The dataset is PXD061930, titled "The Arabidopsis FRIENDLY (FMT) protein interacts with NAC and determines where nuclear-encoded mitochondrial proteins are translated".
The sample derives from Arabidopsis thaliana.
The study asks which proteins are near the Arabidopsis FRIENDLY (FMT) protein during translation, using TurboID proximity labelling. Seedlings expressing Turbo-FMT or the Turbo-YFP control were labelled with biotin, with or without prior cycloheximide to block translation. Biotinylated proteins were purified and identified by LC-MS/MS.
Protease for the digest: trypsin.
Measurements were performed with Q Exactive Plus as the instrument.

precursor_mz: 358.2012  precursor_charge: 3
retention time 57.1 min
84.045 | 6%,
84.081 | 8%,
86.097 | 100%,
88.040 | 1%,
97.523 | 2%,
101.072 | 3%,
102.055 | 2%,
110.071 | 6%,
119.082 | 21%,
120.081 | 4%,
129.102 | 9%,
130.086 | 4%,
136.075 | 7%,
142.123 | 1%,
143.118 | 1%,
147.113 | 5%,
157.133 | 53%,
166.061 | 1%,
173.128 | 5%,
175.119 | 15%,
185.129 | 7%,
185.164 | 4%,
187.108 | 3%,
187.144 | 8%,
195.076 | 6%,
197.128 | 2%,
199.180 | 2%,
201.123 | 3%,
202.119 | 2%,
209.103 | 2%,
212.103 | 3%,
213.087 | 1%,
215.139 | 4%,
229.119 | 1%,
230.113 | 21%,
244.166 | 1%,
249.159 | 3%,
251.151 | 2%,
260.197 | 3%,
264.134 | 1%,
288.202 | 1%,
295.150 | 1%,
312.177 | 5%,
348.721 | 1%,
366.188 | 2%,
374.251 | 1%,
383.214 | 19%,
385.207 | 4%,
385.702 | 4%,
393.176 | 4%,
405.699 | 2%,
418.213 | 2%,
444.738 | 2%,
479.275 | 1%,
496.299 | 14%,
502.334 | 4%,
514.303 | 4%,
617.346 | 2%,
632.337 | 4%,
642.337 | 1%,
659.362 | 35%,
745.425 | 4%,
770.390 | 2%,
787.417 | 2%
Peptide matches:
#1 AITQYIAHR	very strong
PTMs: none
Chemical formula: C48H77N15O13
Monoisotopic mass: 1071.5825 Da
Precursor mass error: -0.7 ppm
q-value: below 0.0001
Peak assignments: 84.045 is immonium Q-NH3, 86.097 is immonium L/I, 101.072 is immonium Q, 110.071 is immonium H, 136.075 is immonium Y, 157.133 is a2, 175.119 is y1, 185.129 is b2, 187.144 is int(IT-CO), 197.128 is int(IT-H2O), 202.119 is int(TQ-CO), 209.103 is int(AH), 212.103 is int(TQ-H2O), 215.139 is int(IT), 230.113 is int(TQ), 295.150 is y2-NH3, 312.177 is y2, 366.188 is y3-NH3, 383.214 is y3, 385.702 is y6-NH3(2+), 393.176 is int(TQY), 444.738 is y7(2+), 479.275 is y4-NH3, 496.299 is y4, 642.337 is y5-NH3, 659.362 is y5, 770.390 is y6-NH3, 787.417 is y6